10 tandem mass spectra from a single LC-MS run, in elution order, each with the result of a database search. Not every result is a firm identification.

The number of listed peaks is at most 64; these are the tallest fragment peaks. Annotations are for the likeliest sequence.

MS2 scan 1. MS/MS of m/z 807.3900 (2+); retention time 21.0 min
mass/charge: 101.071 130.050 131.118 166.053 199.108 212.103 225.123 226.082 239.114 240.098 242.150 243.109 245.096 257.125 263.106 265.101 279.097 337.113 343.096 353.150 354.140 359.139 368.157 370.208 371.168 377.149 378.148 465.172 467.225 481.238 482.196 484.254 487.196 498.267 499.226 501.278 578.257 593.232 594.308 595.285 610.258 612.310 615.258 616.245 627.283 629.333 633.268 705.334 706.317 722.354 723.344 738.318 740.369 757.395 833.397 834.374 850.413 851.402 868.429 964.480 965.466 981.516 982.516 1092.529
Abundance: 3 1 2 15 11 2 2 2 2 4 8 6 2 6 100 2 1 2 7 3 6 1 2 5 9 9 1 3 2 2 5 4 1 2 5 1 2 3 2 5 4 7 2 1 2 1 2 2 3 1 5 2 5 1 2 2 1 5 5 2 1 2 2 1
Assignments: 166.053 is y(1), 263.106 is y(2), 377.149 is y(3), 633.268 is y(5), 242.150 is b(2), 370.208 is b(3), 484.254 is b(4), 612.310 is b(5), 740.369 is b(6), 868.429 is b(7), 981.516 is b(8), 199.108 is y(2)-CH4SO, 245.096 is y(2)-H2O, 359.139 is y(3)-H2O, 487.196 is y(4)-H2O, 616.245 is y(5)-NH3, 225.123 is b(2)-NH3, 467.225 is b(4)-NH3, 595.285 is b(5)-NH3, 722.354 is b(6)-H2O, 723.344 is b(6)-NH3, 850.413 is b(7)-H2O, 851.402 is b(7)-NH3, 964.480 is b(8)-NH3, 212.103 is internal NP, 243.109 is internal QN, 257.125 is internal QQ, 371.168 is internal QQN, 498.267 is internal QQQI, 499.226 is internal QQNQ, 101.071 is imm(Q)
Matches:
- IQQNQQQIQQNPM(ox) [0.99]
Mods: oxidation on M13

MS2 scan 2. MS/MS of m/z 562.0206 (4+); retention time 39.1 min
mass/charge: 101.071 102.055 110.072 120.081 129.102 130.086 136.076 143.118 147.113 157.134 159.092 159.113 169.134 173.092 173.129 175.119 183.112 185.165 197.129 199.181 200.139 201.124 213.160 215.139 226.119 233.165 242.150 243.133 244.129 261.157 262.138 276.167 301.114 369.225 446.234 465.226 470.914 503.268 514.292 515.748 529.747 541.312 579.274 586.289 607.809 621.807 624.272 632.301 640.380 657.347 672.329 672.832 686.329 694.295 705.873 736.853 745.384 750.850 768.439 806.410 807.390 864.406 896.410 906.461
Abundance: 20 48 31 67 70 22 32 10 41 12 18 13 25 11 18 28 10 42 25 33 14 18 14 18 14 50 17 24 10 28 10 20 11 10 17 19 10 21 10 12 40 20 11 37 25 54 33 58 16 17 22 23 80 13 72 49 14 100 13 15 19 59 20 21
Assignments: 147.113 is y(1), 261.157 is y(2), 446.234 is y(4), 632.301 is y(6), 745.384 is y(7), 465.226 is b(8)^2, 529.747 is b(9)^2, 586.289 is b(10)^2, 621.807 is b(11)^2, 686.329 is b(12)^2, 750.850 is b(13)^2, 807.390 is b(14)^2, 129.102 is y(1)-H2O, 130.086 is y(1)-NH3, 244.129 is y(2)-NH3, 301.114 is internal AN(deam)N, 102.055 is imm(E)
Matches:
- RAAETERDELAEEIAN(deam)NANK [0.75]
- RAAETERDELAEEIANN(deam)ANK [0.20]
- RAAETERDELAEEIANNAN(deam)K [0.05]
These differ only in where the modification sits.

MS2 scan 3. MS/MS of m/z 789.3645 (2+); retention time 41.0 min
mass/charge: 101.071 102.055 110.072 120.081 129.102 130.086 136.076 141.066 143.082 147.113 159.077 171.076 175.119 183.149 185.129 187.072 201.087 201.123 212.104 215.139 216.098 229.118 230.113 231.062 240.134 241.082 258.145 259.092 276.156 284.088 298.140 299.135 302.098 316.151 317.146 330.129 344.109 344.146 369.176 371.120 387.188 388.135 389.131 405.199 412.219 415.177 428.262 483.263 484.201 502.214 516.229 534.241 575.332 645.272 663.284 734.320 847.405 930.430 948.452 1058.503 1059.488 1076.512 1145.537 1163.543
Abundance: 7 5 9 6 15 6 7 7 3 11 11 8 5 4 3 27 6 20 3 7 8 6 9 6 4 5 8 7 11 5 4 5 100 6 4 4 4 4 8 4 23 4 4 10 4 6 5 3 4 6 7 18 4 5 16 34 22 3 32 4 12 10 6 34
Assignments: 147.113 is y(1), 276.156 is y(2), 405.199 is y(3), 534.241 is y(4), 663.284 is y(5), 734.320 is y(6), 847.405 is y(7), 948.452 is y(8), 1076.512 is y(9), 1163.543 is y(10), 187.072 is b(2), 302.098 is b(3), 502.214 is b(5), 129.102 is y(1)-H2O, 130.086 is y(1)-NH3, 258.145 is y(2)-H2O, 387.188 is y(3)-H2O, 516.229 is y(4)-H2O, 645.272 is y(5)-H2O, 1058.503 is y(9)-H2O, 1059.488 is y(9)-NH3, 1145.537 is y(10)-H2O, 284.088 is b(3)-H2O, 484.201 is b(5)-H2O, 159.077 is a(2), 185.129 is internal LA, 201.087 is internal AE, 201.123 is internal LS, 212.104 is internal QT-H2O, 215.139 is internal TL, 216.098 is internal SQ, 229.118 is internal DL, 230.113 is internal QT, 231.062 is internal N(deam)D, 241.082 is internal EE-H2O, 259.092 is internal EE, 298.140 is internal DLS-H2O, 299.135 is internal SQT-H2O, 316.151 is internal DLS, 317.146 is internal SQT, 330.129 is internal AEE, 344.146 is internal N(deam)DL, 388.135 is internal EEE, 101.071 is imm(Q), 102.055 is imm(E)
Matches:
- AN(deam)DLSQTLAEEEEK [0.98]
Mods: deamidation on N2

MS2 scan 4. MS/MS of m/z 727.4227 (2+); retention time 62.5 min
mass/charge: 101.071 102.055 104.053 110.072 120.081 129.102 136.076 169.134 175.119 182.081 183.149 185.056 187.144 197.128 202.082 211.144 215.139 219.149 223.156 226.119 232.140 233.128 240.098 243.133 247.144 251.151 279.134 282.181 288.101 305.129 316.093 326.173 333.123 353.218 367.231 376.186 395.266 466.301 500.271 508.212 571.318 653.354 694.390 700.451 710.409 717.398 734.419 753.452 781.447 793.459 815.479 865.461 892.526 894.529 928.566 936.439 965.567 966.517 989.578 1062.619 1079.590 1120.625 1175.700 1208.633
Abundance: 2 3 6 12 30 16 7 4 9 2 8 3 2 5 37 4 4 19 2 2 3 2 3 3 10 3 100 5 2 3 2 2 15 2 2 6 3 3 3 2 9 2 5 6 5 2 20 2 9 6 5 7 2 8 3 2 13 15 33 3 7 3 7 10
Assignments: 182.081 is y(1), 279.134 is y(2), 500.271 is b(4), 710.409 is b(6), 781.447 is b(7), 894.529 is b(8), 965.567 is b(9), 1062.619 is b(10), 1175.700 is b(11), 353.218 is b(3)-H2O, 753.452 is a(7), 282.181 is internal PIA, 395.266 is internal PIAL, 466.301 is internal PIALA, 102.055 is imm(E), 136.076 is imm(Y)
Matches:
- KLEEPIALAPIPY [0.99]
Mods: none | Taxon: Drosophila melanogaster

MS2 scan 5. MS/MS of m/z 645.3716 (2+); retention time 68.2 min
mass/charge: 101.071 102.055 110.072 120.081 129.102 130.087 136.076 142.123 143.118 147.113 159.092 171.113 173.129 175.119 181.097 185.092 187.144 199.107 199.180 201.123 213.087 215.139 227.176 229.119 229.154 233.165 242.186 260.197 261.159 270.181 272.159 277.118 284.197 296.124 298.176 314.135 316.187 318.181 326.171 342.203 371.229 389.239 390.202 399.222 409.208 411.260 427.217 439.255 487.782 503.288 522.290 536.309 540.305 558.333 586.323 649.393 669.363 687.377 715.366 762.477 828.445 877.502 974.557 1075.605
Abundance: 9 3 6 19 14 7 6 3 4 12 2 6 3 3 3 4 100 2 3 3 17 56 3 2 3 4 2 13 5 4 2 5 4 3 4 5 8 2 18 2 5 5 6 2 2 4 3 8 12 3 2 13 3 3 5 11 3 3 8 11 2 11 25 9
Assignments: 147.113 is y(1), 260.197 is y(2), 389.239 is y(3), 536.309 is y(4), 649.393 is y(5), 762.477 is y(6), 877.502 is y(7), 439.255 is y(7)^2, 974.557 is y(8), 487.782 is y(8)^2, 1075.605 is y(9), 215.139 is b(2), 316.187 is b(3), 129.102 is y(1)-H2O, 130.087 is y(1)-NH3, 242.186 is y(2)-H2O, 371.229 is y(3)-H2O, 298.176 is b(3)-H2O, 187.144 is a(2), 171.113 is internal TP-CO, 181.097 is internal TP-H2O, 185.092 is internal PD-CO, 199.107 is internal TP, 199.180 is internal IL-CO, 201.123 is internal DI-CO, 213.087 is internal PD, 227.176 is internal IL, 229.119 is internal DI, 233.165 is internal LF-CO, 261.159 is internal LF, 277.118 is internal FE, 296.124 is internal TPD-H2O, 314.135 is internal TPD, 326.171 is internal PDI, 342.203 is internal DIL, 390.202 is internal LFE, 427.217 is internal LTPD, 503.288 is internal ILFE, 586.323 is internal PDILF, 715.366 is internal PDILFE, 102.055 is imm(E), 120.081 is imm(F)
Matches:
- TLTPDILFELK [0.99]
Mods: none | Taxon: Drosophila melanogaster

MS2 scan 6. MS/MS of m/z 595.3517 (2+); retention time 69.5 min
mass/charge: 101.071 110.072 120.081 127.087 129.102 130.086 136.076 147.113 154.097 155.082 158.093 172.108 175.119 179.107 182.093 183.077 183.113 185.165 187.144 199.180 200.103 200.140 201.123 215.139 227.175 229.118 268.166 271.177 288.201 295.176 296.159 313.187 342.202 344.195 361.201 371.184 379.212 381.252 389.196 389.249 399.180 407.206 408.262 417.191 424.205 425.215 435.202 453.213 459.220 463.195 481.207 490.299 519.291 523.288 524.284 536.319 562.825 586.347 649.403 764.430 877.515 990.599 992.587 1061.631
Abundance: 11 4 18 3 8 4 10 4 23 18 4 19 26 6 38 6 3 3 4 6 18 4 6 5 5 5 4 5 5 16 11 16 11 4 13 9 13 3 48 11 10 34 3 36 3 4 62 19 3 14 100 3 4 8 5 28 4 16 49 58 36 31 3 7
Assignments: 175.119 is y(1), 288.201 is y(2), 389.249 is y(3), 536.319 is y(4), 649.403 is y(5), 764.430 is y(6), 877.515 is y(7), 990.599 is y(8), 1061.631 is y(9), 200.103 is b(2), 313.187 is b(3), 158.093 is y(1)-NH3, 271.177 is y(2)-NH3, 519.291 is y(4)-NH3, 182.093 is b(2)-H2O, 183.077 is b(2)-NH3, 295.176 is b(3)-H2O, 296.159 is b(3)-NH3, 408.262 is b(4)-H2O, 523.288 is b(5)-H2O, 101.071 is a(1), 172.108 is a(2), 586.347 is p-H2O^2, 187.144 is internal TI-CO, 199.180 is internal LL-CO, 201.123 is internal LD-CO, 215.139 is internal TI, 227.175 is internal LL, 229.118 is internal LD, 342.202 is internal LLD, 120.081 is imm(F)
Matches:
- QALLDIFTIR [0.99]
Mods: none

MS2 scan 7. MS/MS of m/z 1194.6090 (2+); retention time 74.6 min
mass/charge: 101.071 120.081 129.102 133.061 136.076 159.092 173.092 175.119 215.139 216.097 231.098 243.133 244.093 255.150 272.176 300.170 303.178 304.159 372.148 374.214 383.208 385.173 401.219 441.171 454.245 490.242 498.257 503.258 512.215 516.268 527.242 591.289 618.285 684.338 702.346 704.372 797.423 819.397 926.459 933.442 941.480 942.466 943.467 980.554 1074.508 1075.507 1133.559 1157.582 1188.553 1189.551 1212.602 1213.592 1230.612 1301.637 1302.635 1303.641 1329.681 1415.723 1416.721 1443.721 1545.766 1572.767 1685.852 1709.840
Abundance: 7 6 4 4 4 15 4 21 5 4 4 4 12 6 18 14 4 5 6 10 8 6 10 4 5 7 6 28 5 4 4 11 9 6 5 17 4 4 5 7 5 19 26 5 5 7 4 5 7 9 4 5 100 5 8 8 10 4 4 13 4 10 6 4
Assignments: 175.119 is y(1), 304.159 is y(2), 490.242 is y(3), 591.289 is y(4), 704.372 is y(5), 819.397 is y(6), 933.442 is y(7), 1133.559 is y(9), 1230.612 is y(10), 1329.681 is y(11), 1443.721 is y(12), 1572.767 is y(13), 1685.852 is y(14), 300.170 is b(2), 401.219 is b(3), 702.346 is b(6), 1157.582 is b(10), 1212.602 is y(10)-H2O, 1213.592 is y(10)-NH3, 383.208 is b(3)-H2O, 454.245 is b(4)-H2O, 684.338 is b(6)-H2O, 797.423 is b(7)-H2O, 926.459 is b(8)-H2O, 272.176 is a(2), 173.092 is internal TA, 215.139 is internal LT, 216.097 is internal EN-CO, 231.098 is internal TE, 243.133 is internal EL, 244.093 is internal EN, 527.242 is internal PSLND, 159.092 is imm(W)
Matches:
- WLTATELENVPSLNDITWER via the M+1 peak [0.99]
Mods: none

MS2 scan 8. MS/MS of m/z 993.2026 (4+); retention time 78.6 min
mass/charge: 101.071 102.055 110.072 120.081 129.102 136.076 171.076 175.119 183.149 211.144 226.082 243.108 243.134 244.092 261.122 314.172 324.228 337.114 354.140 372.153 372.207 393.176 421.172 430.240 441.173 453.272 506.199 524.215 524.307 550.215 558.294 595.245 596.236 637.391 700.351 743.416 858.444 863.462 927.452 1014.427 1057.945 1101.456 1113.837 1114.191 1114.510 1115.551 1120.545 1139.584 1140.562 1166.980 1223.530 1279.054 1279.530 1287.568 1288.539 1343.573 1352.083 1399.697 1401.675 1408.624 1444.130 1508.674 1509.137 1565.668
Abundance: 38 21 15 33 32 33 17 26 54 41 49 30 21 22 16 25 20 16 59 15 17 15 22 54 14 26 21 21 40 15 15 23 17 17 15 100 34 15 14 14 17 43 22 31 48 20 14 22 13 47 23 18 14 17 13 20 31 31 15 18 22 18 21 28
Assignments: 175.119 is y(1), 430.240 is y(4), 558.294 is y(5), 743.416 is y(7), 372.207 is y(7)^2, 858.444 is y(8), 1115.551 is y(10), 1014.427 is y(18)^2, 1057.945 is y(19)^2, 1101.456 is y(20)^2, 1166.980 is y(21)^2, 1223.530 is y(22)^2, 1287.568 is y(23)^2, 1352.083 is y(24)^2, 1408.624 is y(25)^2, 1444.130 is y(26)^2, 1508.674 is y(27)^2, 1113.837 is y(30)^3, 244.092 is b(2), 372.153 is b(3), 1279.054 is y(23)-NH3^2, 1343.573 is y(24)-NH3^2, 226.082 is b(2)-H2O, 354.140 is b(3)-H2O, 441.173 is b(4)-H2O, 102.055 is a(1), 183.149 is internal PI-CO, 211.144 is internal PI, 243.108 is internal NQ, 243.134 is internal LE, 314.172 is internal LEA, 324.228 is internal PIL, 453.272 is internal PILE, 524.307 is internal PILEA, 637.391 is internal PILEAI, 101.071 is imm(Q), 110.072 is imm(H)
Matches:
- ENQSTAPILEAIEQLMSSGEEHSEEDQEN(deam)GKQPASR [0.99]
Mods: deamidation on N29

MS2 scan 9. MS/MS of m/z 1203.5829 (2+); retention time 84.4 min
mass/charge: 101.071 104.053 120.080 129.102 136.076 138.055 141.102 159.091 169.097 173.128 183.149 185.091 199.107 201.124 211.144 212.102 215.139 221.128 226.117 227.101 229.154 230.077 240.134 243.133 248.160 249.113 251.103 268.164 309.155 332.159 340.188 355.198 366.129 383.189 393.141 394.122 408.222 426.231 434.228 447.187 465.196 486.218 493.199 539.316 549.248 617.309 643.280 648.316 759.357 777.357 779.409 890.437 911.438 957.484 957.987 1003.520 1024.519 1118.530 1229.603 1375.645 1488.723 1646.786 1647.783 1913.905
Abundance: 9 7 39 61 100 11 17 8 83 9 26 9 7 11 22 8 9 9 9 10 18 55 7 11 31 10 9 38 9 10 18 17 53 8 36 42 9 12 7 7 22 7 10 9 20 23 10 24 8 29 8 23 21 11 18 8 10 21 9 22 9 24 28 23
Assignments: 248.160 is y(2), 434.228 is y(4), 549.248 is y(5), 648.316 is y(6), 777.357 is y(7), 890.437 is y(8), 1003.520 is y(9), 1118.530 is y(10), 1375.645 is y(12), 1488.723 is y(13), 1646.786 is y(15), 957.484 is y(18)^2, 394.122 is b(3), 493.199 is b(4), 129.102 is y(1)-H2O, 759.357 is y(7)-H2O, 1229.603 is y(11)-NH3, 643.280 is b(6)-H2O, 366.129 is a(3), 465.196 is a(4), 268.164 is internal VPA, 355.198 is internal PAVS, 426.231 is internal PAVSA, 486.218 is internal LEQD, 539.316 is internal PAVSAL, 101.071 is imm(Q), 136.076 is imm(Y), 957.987 is y(18)^2 isotope, 1647.783 is y(15) isotope
Matches:
- DN(deam)YVPAVSALEQDIIEVDADTK [0.45]
- DNYVPAVSALEQDIIEVDADTK via the M+1 peak [0.15]
Either deamidation, or the instrument picked a heavier isotope.

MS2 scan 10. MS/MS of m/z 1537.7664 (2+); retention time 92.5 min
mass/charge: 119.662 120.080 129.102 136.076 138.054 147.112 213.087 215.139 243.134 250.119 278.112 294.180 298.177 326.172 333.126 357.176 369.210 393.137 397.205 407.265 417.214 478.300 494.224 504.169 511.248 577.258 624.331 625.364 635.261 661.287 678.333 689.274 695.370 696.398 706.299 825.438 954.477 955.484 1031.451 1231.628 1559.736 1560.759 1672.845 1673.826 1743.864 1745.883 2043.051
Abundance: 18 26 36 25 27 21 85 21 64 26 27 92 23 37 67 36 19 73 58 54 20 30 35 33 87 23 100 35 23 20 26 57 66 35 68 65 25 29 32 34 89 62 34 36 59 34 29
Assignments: 147.112 is y(1), 294.180 is y(2), 407.265 is y(3), 478.300 is y(4), 625.364 is y(5), 696.398 is y(6), 825.438 is y(7), 954.477 is y(8), 1559.736 is y(13), 1672.845 is y(14), 1743.864 is y(15), 243.134 is b(2), 357.176 is b(3), 635.261 is b(5), 706.299 is b(6), 1031.451 is b(9), 129.102 is y(1)-H2O, 689.274 is b(6)-NH3, 215.139 is a(2), 393.137 is internal NYD, 397.205 is internal APDI, 511.248 is internal PDIAN, 624.331 is internal PDIANI, 120.080 is imm(F), 136.076 is imm(Y), 955.484 is y(8) isotope
Matches:
- LENYDAPDIANIAISNQLYEEAFAIFK via the M+2 peak [0.60]
- LENYDAPDIAN(deam)IAISNQLYEEAFAIFK via the M+1 peak [0.30]
- LENYDAPDIANIAISN(deam)QLYEEAFAIFK via the M+1 peak [0.05]
Either deamidation, or the instrument picked a heavier isotope.
Taxon: Drosophila melanogaster

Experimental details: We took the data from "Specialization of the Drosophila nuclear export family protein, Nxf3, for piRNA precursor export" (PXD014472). organism=Drosophila melanogaster. Sample conditions: strain: w1118; material: ovary; genotype: wild type (control); time: 3-5 days old; treatment: Nxf3 immunoprecipitation; extract: anti-Nxf3 immunoprecipitate, on-bead trypsin digest. The sample was digested using trypsin. How were the spectra acquired? On Q Exactive HF, using HCD.